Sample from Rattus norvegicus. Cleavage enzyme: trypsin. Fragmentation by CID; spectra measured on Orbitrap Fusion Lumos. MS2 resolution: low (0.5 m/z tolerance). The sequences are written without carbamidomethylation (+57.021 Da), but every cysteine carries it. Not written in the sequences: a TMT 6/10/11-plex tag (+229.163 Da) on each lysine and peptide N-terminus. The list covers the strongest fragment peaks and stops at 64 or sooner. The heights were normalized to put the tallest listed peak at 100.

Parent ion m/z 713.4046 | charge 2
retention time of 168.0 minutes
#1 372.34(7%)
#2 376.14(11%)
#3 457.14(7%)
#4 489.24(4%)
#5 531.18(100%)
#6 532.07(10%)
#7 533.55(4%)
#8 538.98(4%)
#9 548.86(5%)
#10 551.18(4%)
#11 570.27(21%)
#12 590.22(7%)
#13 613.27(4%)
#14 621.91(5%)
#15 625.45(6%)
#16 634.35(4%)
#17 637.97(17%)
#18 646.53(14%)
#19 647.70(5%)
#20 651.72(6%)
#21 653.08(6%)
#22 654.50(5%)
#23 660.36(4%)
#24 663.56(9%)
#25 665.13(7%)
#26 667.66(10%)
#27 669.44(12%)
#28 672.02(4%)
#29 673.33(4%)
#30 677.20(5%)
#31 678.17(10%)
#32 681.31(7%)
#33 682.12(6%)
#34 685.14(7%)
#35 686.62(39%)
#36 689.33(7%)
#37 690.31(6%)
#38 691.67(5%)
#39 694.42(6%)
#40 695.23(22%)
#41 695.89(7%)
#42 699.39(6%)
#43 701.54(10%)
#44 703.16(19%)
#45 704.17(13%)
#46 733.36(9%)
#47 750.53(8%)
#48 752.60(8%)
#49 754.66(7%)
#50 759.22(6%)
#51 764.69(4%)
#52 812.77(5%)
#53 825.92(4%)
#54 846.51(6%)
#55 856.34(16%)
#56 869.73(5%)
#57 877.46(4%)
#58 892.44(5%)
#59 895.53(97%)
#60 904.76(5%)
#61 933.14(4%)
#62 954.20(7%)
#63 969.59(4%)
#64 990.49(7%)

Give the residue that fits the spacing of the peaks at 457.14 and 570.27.
Between the peaks lies a gap of 113.13, matching leucine or isoleucine (L/I), for which the residue mass is 113.08.

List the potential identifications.
#1 NLLPLDPVCR, very likely, 95%

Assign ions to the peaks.
531.18 is y4; 895.53 is b6; 570.27 is b3; 856.34 is y7; 532.07 is y4 isotope; 457.14 is b2; 969.59 is y8; 877.46 is b6-H2O

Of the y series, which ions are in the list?
y4, y7 and y8.

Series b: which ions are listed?
b2, b3 and b6.

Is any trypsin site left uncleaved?
There are none.